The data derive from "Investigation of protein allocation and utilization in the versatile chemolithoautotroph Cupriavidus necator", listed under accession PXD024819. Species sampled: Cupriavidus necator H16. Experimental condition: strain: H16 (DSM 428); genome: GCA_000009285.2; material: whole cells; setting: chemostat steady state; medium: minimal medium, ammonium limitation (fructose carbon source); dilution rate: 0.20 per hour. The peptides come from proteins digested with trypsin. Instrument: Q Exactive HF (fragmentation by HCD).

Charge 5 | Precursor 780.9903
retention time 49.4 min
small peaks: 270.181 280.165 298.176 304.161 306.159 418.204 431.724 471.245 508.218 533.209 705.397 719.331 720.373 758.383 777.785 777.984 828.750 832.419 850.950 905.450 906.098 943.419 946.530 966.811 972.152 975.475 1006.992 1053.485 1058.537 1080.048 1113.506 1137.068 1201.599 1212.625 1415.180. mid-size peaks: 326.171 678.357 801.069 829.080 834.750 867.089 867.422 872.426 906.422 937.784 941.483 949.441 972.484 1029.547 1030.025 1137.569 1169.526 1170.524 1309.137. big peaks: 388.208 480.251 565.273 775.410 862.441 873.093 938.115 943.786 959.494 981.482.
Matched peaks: y2 304.16; y3 418.20; y4 565.27; y5 678.36; y6 775.41; y6 2+ 388.21; y7 862.44; y7 2+ 431.72; y8 959.49; y8 2+ 480.25; y22 3+ 867.42; b3 270.18; b20 2+ 1137.07; b20 3+ 758.38; b21 3+ 801.07; b22 3+ 834.75; b23 2+ 1309.14; b23 3+ 873.09; b24 3+ 905.45; b25 2+ 1415.18; b25 3+ 943.79; b26 3+ 981.48; y8-H2O 941.48; y8-H2O 2+ 471.25; internal-LPS-H2O 280.17; internal-LPS 298.18; internal-PDL 326.17; b20 2+ iso1 1137.57
Sequence: IGVIFGSRNEVERIEGYHTDQTDPDLPSPLFNER, highly likely, 90%
Molecular formula: C171H262N48O57 | Precursor mass error: +1.9 ppm | Residues the ladder does not order: I1-V3, I4-E12, R13-D20, E33-R34